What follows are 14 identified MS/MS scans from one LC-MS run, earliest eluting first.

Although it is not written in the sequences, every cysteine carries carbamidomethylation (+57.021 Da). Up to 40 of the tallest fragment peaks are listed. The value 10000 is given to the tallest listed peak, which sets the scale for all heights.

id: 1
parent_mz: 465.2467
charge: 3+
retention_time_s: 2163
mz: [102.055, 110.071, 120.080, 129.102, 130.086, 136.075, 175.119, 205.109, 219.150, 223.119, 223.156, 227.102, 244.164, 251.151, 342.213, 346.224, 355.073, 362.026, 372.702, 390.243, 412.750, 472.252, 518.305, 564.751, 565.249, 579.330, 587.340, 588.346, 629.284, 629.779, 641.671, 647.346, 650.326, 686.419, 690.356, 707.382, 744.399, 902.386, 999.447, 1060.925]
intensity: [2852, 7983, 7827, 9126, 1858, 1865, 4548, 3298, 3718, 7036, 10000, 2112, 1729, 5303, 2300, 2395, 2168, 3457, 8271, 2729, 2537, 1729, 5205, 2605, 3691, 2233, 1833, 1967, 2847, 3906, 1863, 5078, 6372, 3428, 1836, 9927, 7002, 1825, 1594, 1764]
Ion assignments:
y1: 175.12
y3: 390.24
y4: 518.31
y5: 647.35
y6: 744.40
y6(2+): 372.70
b2: 251.15
b6: 650.33
b3-H2O: 346.22
a2: 223.16
int. PE: 227.10
imm E: 102.06
imm H: 110.07
Sequence: HILNGDPEQSKR
Estimated confidence: 90%
Modified residues: none | Monoisotopic mass: 1392.7110 Da | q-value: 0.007 | Order taken from the database: H1-I2, L3-D6, S10-K11

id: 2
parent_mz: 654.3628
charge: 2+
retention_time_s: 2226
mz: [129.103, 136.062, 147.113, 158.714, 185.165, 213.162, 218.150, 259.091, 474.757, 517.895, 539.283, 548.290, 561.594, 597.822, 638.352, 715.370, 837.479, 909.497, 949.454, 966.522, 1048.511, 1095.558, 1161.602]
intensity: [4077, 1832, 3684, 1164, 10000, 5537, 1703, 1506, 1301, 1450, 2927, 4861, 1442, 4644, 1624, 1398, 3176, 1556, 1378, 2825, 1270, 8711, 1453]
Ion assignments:
y1: 147.11
y2: 218.15
y5: 638.35
y7: 837.48
y8: 966.52
y9: 1095.56
y9(2+): 548.29
y10(2+): 597.82
b2: 213.16
b10: 1161.60
y1-H2O: 129.10
y8-H2O(2+): 474.76
y9-H2O(2+): 539.28
b8-H2O: 909.50
a2: 185.17
int. EE: 259.09
Sequence: LVEEAKKEYAK
Estimated confidence: 99%
Modified residues: none | Monoisotopic mass: 1306.7133 Da | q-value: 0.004 | Order taken from the database: A5-K6, K7-Y9

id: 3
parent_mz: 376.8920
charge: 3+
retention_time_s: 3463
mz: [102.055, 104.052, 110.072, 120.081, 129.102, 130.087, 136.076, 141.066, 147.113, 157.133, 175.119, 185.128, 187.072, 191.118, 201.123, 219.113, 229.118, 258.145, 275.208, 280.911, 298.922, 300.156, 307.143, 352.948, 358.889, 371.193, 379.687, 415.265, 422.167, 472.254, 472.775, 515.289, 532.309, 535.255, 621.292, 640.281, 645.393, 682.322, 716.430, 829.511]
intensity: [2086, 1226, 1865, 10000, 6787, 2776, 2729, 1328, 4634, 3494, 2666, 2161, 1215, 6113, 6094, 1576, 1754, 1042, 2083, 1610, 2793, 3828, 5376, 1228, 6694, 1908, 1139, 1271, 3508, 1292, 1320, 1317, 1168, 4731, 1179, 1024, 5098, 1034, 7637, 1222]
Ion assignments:
y1: 147.11
y2: 275.21
y4: 532.31
y5: 645.39
y6: 716.43
y7: 829.51
y7(2+): 415.27
y8(2+): 472.78
b2: 185.13
b3: 300.16
y1-H2O: 129.10
y1-NH3: 130.09
y4-NH3(2+): 258.15
a2: 157.13
int. LQE: 371.19
imm E: 102.06
Sequence: IADLALQEKK
Estimated confidence: 99%
Modified residues: none | Monoisotopic mass: 1127.6550 Da | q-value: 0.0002 | Order taken from the database: I1-A2, Q7-E8

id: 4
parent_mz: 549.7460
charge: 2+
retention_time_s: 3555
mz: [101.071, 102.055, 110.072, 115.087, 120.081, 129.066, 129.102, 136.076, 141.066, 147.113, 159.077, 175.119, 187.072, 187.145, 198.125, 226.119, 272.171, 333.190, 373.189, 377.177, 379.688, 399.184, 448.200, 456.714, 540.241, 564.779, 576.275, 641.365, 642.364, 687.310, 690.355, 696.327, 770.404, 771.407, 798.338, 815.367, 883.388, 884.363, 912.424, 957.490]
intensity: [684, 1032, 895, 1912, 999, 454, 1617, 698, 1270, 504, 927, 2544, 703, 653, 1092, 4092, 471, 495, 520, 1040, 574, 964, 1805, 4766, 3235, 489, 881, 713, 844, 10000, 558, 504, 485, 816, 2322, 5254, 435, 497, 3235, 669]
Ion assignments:
y1: 175.12
y3: 377.18
y4: 540.24
y5: 687.31
y6: 815.37
y7: 912.42
y7(2+): 456.71
b2: 187.07
y6-NH3: 798.34
y6-H2O(2+): 399.18
y7-NH3(2+): 448.20
a2: 159.08
int. PQ-CO: 198.13
int. PQ: 226.12
int. PQF: 373.19
imm Q: 101.07
imm F: 120.08
imm Y: 136.08
Sequence: ADPQFYSDR
Estimated confidence: 99%
Modified residues: none | Monoisotopic mass: 1097.4778 Da | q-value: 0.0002 | Order taken from the database: A1-D2, S7-D8

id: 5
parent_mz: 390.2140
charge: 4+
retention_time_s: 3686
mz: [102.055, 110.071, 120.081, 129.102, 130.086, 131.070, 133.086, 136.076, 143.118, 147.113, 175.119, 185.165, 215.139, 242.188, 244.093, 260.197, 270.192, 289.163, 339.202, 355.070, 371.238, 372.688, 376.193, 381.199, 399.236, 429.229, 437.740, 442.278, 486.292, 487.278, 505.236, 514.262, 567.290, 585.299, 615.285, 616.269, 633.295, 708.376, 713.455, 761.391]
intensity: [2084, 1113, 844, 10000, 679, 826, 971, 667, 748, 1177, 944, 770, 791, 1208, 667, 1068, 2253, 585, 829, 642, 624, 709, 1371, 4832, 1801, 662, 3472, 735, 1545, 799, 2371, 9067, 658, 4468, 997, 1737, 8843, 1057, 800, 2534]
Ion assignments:
y1: 175.12
y2: 289.16
y3: 376.19
y4: 505.24
y5: 633.30
y6: 761.39
y6(2+): 381.20
y7(2+): 437.74
y8(2+): 487.28
b2: 270.19
b3: 399.24
b4: 514.26
b5: 585.30
y5-H2O: 615.29
y5-NH3: 616.27
y6-NH3(2+): 372.69
y7-NH3(2+): 429.23
b5-H2O: 567.29
a3: 371.24
int. LK: 242.19
imm E: 102.06
Sequence: RLEDAVLKQESNR
Estimated confidence: 99%
Modified residues: none | Monoisotopic mass: 1556.8271 Da | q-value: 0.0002 | Order taken from the database: R1-L2

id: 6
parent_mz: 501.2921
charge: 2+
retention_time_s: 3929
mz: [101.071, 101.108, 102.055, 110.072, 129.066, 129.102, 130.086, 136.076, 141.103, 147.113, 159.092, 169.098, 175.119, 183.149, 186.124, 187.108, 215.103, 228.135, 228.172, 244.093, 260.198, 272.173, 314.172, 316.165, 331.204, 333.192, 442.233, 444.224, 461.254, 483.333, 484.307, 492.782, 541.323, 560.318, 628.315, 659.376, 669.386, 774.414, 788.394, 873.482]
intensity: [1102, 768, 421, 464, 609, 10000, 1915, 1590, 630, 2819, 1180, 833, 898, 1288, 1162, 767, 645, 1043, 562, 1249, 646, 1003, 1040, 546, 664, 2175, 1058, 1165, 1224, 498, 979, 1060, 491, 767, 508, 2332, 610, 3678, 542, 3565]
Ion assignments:
y1: 147.11
y2: 333.19
y3: 461.25
y4: 560.32
y6: 774.41
y7: 873.48
b2: 228.17
b6: 669.39
y1-H2O: 129.10
y1-NH3: 130.09
y2-NH3: 316.17
y3-NH3: 444.22
a1: 101.11
precursor-NH3(2+): 492.78
int. VD-CO: 187.11
int. VD: 215.10
int. VQ: 228.14
int. VDV: 314.17
imm Q: 101.07
imm W: 159.09
Sequence: KVDVVQWK
Estimated confidence: 99%
Modified residues: none | Monoisotopic mass: 1000.5706 Da | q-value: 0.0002 | Order taken from the database: D3-V4

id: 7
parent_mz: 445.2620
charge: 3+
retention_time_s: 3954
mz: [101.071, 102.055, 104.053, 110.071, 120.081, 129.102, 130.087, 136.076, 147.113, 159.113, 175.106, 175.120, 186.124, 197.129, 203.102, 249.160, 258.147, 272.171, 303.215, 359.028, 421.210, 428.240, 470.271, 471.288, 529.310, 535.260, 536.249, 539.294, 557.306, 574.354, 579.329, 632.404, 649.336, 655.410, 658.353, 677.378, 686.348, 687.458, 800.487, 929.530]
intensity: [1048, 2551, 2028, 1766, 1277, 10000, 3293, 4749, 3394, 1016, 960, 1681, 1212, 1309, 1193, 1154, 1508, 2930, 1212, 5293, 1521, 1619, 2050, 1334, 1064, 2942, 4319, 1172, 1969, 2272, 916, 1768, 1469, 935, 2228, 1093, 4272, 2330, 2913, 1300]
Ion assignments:
y1: 147.11
y6: 632.40
y8: 800.49
y9: 929.53
y1-H2O: 129.10
y1-NH3: 130.09
a2: 249.16
int. YKE: 421.21
imm E: 102.06
imm Y: 136.08
Sequence: IYKEPASATLIK
Estimated confidence: 90%
Modified residues: none | Monoisotopic mass: 1332.7653 Da | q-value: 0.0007 | Order taken from the database: I1-K3, P5-A6, S7-I11

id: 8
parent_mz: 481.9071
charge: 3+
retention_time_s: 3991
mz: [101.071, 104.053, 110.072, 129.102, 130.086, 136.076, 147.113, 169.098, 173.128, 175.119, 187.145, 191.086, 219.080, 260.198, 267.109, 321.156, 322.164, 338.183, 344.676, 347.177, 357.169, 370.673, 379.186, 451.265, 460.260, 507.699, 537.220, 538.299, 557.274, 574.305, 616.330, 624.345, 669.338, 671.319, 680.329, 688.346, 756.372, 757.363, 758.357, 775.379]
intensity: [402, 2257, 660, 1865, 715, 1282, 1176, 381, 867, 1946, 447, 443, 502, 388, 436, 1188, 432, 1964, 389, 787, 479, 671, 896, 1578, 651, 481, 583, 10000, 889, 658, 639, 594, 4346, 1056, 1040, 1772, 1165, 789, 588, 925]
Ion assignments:
y1: 175.12
y2: 338.18
y3: 451.27
y4: 538.30
y5: 669.34
y6: 756.37
b3: 347.18
b4: 460.26
b5: 574.31
b6: 688.35
b6(2+): 344.68
b7: 775.38
y2-NH3: 321.16
b5-NH3: 557.27
b6-CH4SO: 624.35
b6-NH3: 671.32
b7-H2O: 757.36
b7-NH3: 758.36
b7-H2O(2+): 379.19
int. AM[Oxidation]-CO: 191.09
int. AM[Oxidation]: 219.08
imm M: 104.05
imm Y: 136.08
Sequence: KAM[Oxidation]LNNSMSLYR
Estimated confidence: 99%
Modified residues: oxidation on M3 | Monoisotopic mass: 1442.7010 Da | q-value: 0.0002 | Order taken from the database: K1-M3

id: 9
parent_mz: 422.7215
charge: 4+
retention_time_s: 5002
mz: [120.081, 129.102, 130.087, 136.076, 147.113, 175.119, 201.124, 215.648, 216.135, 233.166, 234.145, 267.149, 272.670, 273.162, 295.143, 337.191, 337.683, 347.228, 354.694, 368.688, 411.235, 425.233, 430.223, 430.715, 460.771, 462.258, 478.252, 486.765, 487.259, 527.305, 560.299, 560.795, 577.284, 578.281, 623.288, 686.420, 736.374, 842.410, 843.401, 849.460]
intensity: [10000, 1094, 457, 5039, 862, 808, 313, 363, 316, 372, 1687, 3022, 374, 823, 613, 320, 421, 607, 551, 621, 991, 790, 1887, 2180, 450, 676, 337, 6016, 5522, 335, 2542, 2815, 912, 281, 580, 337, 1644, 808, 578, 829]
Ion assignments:
y1: 147.11
y2: 234.15
y3: 347.23
y4: 462.26
y5: 577.28
b6: 623.29
b7: 736.37
b7(2+): 368.69
b8: 849.46
b8(2+): 425.23
y1-H2O: 129.10
y1-NH3: 130.09
y2-H2O: 216.14
y10-NH3(2+): 560.30
imm Y: 136.08
Sequence: DNGKHALIVYDDLSK
Estimated confidence: 99%
Modified residues: none | Monoisotopic mass: 1686.8577 Da | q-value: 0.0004 | Order taken from the database: D1-A6, V9-Y10

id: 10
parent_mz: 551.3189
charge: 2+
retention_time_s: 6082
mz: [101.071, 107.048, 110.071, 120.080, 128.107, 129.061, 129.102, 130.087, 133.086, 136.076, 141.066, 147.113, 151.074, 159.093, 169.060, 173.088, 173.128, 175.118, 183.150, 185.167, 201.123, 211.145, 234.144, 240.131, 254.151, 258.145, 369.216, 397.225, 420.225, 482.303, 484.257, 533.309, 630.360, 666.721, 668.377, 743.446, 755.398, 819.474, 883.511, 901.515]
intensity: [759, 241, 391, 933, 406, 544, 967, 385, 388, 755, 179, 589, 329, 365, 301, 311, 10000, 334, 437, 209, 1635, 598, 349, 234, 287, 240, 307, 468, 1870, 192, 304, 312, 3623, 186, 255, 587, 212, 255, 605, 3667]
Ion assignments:
y1: 147.11
y2: 234.14
y3: 420.23
y4: 533.31
y5: 630.36
y6: 743.45
y8: 901.52
b2: 201.12
b3: 258.15
y1-H2O: 129.10
y1-NH3: 130.09
y8-H2O: 883.51
b3-H2O: 240.13
a2: 173.13
int. LP-CO: 183.15
int. LP: 211.15
int. GTLP: 369.22
int. PIW: 397.23
int. PIWS: 484.26
imm W: 159.09
Sequence: TVGTLPIWSK
Estimated confidence: 99%
Modified residues: none | Monoisotopic mass: 1100.6230 Da | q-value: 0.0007 | Order taken from the database: T1-V2

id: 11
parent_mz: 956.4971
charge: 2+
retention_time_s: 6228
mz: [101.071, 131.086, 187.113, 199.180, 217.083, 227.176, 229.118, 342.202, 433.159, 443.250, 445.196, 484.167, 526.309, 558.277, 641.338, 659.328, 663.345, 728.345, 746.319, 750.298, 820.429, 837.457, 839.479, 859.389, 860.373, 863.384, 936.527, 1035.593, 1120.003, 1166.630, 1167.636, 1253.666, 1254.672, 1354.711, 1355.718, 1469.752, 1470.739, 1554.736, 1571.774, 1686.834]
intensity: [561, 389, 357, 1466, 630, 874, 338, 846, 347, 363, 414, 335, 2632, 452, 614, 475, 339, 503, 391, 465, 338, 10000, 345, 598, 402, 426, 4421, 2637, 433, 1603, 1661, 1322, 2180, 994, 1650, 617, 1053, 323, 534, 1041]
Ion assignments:
y4: 526.31
y5: 641.34
y7: 837.46
y8: 936.53
y9: 1035.59
y10: 1166.63
y11: 1253.67
y12: 1354.71
y13: 1469.75
b2: 227.18
b3: 342.20
b4: 443.25
b5: 558.28
b6: 659.33
y7-NH3: 820.43
b7-H2O: 728.35
b8-H2O: 859.39
a2: 199.18
int. DT: 217.08
int. LD: 229.12
int. DTDT: 433.16
int. LDTD: 445.20
int. PVDTHI: 663.35
y10 13C: 1167.64
Sequence: LLDTDTSMVVPVDTHIR
Estimated confidence: 99%
Modified residues: none | Monoisotopic mass: 1910.9772 Da | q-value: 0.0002 | Order taken from the database: P11-V12, T14-R17

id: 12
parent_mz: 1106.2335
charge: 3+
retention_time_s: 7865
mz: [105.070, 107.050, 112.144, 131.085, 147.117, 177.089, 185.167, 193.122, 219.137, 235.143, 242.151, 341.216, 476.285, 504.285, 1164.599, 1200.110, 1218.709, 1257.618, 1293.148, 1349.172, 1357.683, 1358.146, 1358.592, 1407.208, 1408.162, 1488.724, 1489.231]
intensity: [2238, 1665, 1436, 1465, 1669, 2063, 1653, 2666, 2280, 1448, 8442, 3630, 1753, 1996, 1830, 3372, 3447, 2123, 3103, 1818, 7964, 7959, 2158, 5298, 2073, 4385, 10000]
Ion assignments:
y12: 1218.71
y21(2+): 1164.60
y22(2+): 1200.11
y23(2+): 1257.62
y24(2+): 1293.15
y25(2+): 1357.68
y26(2+): 1407.21
y27(2+): 1488.72
b3: 242.15
b4: 341.22
b5: 504.29
y25-NH3(2+): 1349.17
a5: 476.29
y27(2+) 13C: 1489.23
Sequence: GALVYVEADAANYVFERDDGSKGTTLSLVQK
Estimated confidence: 90%
Modified residues: none | Monoisotopic mass: 3315.6623 Da | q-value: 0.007 | Order taken from the database: G1-L3, A11-D19, G20-K31

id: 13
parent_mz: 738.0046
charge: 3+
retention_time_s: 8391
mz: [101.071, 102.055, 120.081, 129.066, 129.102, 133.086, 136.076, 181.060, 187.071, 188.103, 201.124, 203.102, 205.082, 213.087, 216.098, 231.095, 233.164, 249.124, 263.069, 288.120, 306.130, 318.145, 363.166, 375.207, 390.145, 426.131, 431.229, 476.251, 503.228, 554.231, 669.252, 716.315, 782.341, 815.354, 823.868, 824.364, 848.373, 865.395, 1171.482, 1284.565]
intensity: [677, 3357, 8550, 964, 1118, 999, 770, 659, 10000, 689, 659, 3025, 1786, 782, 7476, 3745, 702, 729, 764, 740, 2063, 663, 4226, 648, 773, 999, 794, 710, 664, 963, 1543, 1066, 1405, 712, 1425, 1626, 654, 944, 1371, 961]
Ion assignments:
y2: 205.08
y3: 306.13
b2: 216.10
b3: 363.17
b4: 476.25
b7: 865.40
b13(2+): 823.87
y2-H2O: 187.07
y3-H2O: 288.12
b13-NH3(2+): 815.35
a2: 188.10
int. FT: 249.12
int. M[Oxidation]D: 263.07
int. NM[Oxidation]Q: 390.15
int. YM[Oxidation]D: 426.13
int. LNM[Oxidation]Q: 503.23
int. DKYM[Oxidation]: 554.23
imm Q: 101.07
imm E: 102.06
imm F: 120.08
imm Y: 136.08
b13(2+) 13C: 824.36
Sequence: TNFLNM[Oxidation]QIDKYM[Oxidation]DLFTEG
Estimated confidence: 90%
Modified residues: oxidation on M6 and oxidation on M12 | Monoisotopic mass: 2210.9864 Da | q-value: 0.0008 | Order taken from the database: T1-N2, N5-Q7, I8-D13, L14-F15, E17-G18

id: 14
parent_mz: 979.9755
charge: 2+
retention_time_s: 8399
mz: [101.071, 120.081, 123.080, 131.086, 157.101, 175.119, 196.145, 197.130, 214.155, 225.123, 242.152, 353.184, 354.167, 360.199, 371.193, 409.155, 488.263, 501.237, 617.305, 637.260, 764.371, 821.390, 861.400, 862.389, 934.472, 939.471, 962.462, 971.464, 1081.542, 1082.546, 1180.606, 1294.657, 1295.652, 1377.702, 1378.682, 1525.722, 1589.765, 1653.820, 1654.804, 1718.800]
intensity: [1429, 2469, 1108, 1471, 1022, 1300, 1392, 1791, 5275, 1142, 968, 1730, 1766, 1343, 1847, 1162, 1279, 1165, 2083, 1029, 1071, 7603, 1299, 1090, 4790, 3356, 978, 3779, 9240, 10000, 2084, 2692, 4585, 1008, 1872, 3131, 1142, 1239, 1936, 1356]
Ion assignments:
y1: 175.12
y3: 360.20
y4: 488.26
y5: 617.31
y6: 764.37
y7: 821.39
y8: 934.47
y9: 1081.54
y10: 1180.61
y11: 1294.66
b2: 242.15
b3: 371.19
b2-NH3: 225.12
b3-H2O: 353.18
b3-NH3: 354.17
b4-NH3: 501.24
a1: 101.07
a2: 214.16
precursor-NH3(2+): 971.46
int. FM[Oxidation]N: 409.16
imm F: 120.08
y9 13C: 1082.55
Sequence: QIEFM[Oxidation]NVFLGFEQANR
Estimated confidence: 99%
Modified residues: oxidation on M5 | Monoisotopic mass: 1957.9356 Da | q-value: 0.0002 | Order taken from the database: Q1-I2, F4-M5, A14-N15

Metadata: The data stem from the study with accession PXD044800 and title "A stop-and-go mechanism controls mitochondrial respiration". Organism(s): Saccharomyces cerevisiae. Mitochondria solubilised in digitonin for blue-native PAGE slices, or in Laemmli buffer for SDS-PAGE sections; in-gel tryptic digestion; nano-LC C18 reversed phase; Orbitrap Exploris 480, positive mode, data-dependent HCD MS/MS, label-free. Sample conditions: material: mitochondria. Enzyme: trypsin. Instrument = Orbitrap Exploris 480.